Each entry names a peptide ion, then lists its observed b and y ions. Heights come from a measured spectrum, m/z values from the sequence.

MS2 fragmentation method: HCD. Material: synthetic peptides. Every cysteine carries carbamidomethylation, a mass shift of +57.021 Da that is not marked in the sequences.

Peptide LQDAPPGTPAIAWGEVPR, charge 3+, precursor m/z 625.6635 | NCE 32
175.119  58 y1
186.124  3 y3++
242.150  19 b2
272.172  25 y2
357.177  8 b3
428.214  15 b4
500.283  10 y4
548.301  9 y10++
557.304  34 y5
679.341  4 b7
724.388  2 y14++
743.383  100 y6
780.389  25 b8
814.421  34 y7
927.505  11 y8
948.479  4 b10
998.542  3 y9
1061.563  5 b11
1095.595  3 y10

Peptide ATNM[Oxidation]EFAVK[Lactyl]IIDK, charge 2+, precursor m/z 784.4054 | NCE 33
147.113  60 y1
173.092  18 b2
262.140  78 y2
287.135  22 b3
375.224  51 y3
434.170  17 b4
488.308  50 y4
688.424  78 y5
710.281  7 b6
781.319  7 b7
787.492  59 y6
858.529  100 y7
1005.598  96 y8
1134.641  59 y9
1281.676  10 y10

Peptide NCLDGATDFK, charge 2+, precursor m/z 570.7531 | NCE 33
147.113  30 y1
275.081  69 b2
294.181  70 y2
388.165  10 b3
409.208  16 y3
503.192  3 b4
510.256  28 y4
581.293  7 y5
638.314  60 y6
753.341  100 y7
866.425  71 y8
1026.456  5 y9